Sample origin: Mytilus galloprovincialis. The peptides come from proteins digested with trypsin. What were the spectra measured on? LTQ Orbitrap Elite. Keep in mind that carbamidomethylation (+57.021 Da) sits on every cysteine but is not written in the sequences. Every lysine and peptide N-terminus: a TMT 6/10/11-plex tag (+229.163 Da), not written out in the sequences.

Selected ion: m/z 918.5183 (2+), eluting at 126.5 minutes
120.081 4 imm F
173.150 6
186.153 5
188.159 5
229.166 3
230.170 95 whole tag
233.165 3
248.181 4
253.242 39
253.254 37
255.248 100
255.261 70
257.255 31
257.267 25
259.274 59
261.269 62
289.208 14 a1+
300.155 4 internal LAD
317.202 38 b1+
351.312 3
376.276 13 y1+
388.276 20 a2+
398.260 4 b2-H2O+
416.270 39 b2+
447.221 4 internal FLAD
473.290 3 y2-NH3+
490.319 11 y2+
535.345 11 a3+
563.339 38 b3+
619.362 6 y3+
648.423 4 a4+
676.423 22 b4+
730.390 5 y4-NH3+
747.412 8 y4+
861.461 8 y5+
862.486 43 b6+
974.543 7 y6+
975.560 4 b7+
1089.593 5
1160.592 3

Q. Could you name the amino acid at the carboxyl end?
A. K, lysine.

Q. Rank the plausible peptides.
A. SVFLADINQENK [0.99]

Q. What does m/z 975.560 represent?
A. That peak, m/z 975.560, is b7+: the first 7 residues (SVFLADI), charge 1+.

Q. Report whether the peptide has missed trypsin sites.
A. Missed sites: 0.

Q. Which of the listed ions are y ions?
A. y1, y2, y3, y4, y5 and y6.

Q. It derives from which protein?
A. Palmitoyl-protein thioesterase 1 (MGAL_10B082626, A0A8B6D6E2), residues 191 to 202.